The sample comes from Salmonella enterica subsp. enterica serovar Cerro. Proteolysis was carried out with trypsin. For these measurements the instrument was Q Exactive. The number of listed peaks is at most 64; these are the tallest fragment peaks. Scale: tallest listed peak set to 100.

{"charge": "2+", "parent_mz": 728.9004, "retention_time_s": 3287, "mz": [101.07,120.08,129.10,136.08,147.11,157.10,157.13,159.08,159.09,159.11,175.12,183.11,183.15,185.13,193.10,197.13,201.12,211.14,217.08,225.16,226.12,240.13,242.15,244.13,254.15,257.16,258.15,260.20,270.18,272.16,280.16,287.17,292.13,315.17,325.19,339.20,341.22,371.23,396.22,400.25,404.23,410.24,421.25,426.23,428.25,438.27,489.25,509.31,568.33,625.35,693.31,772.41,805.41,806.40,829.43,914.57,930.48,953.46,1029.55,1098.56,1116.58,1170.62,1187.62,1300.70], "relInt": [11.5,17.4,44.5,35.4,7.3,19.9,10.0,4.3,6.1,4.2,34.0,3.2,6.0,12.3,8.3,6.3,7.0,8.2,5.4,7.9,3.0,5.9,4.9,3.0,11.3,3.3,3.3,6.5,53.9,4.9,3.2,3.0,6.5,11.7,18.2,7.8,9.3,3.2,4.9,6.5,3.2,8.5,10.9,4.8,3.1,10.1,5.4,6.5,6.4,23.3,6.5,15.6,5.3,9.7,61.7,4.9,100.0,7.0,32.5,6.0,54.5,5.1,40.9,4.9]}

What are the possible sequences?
{"GVIASVTGFGFFVR": "near certain, 99%"}

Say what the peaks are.
120.08 = immonium F, 129.10 = a2, 157.10 = b2, 157.13 = internal IA-CO, 159.08 = internal AS, 175.12 = y1, 183.11 = internal VT-H2O, 185.13 = internal IA, 201.12 = internal VT, 240.13 = internal ASV-H2O, 254.15 = internal IAS-H2O, 257.16 = y2-NH3, 258.15 = internal ASV, 270.18 = b3, 272.16 = internal IAS, 341.22 = b4, 371.23 = internal VIAS, 400.25 = a5, 404.23 = y3-NH3, 410.24 = b5-H2O, 428.25 = b5, 509.31 = b6-H2O, 568.33 = y4, 625.35 = y5, 772.41 = y6, 829.43 = y7, 930.48 = y8, 1029.55 = y9, 1116.58 = y10, 1187.62 = y11, 1300.70 = y12

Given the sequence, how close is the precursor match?
theoretical_mz=728.9010; error=-0.8 ppm.

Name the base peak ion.
It is y8 at m/z 930.48: the last 8 residues (TGFGFFVR), charge 1+.

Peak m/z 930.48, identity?
m/z 930.48 corresponds to y8, i.e. the last 8 residues (TGFGFFVR), charge 1+.

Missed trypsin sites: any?
Zero.